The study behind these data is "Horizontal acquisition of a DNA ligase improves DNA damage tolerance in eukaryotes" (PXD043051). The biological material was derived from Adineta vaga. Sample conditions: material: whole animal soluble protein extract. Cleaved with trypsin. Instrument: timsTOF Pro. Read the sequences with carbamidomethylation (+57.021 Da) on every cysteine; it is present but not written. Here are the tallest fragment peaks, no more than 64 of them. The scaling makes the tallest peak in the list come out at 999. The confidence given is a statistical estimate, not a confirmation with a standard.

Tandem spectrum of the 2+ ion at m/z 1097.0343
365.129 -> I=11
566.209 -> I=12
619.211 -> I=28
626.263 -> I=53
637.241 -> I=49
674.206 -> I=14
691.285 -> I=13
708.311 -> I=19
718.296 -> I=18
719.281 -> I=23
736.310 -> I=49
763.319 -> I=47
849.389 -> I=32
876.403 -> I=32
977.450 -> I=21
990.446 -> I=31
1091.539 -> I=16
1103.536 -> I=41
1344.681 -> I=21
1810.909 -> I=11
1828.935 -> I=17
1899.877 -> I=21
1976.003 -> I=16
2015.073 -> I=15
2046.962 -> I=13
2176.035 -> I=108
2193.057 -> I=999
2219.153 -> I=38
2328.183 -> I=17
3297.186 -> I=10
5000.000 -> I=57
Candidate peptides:
1) CGFSNAVLQILNLHGCDFK 99%
Formula: C96H149N27O28S2; Monoisotopic mass: 2192.0507 Da; Precursor mass error: +1.5 ppm; Intensity explained: 83%; Backbone bonds with an ion: 14 of 18; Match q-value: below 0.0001; Observed mass: 2192.054 Da; Residues the ladder does not order: C1-G2, S4-N5, G15-D17
Assigned peaks: precursor (2193.057) | y5 (626.263) | b6 (637.241) | b7 (736.310) | y6 (763.319) | y9 (1103.536) | y7 (876.403) | b8 (849.389) | y8 (990.446) | b7-NH3 (719.281) | b17 (1899.877) | y11 (1344.681) | b9 (977.450) | a7 (708.311) | b7-H2O (718.296) | y16 (1828.935) | y17 (1976.003) | b18 (2046.962) | b5 (566.209) | y16-H2O (1810.909) | b3 (365.129)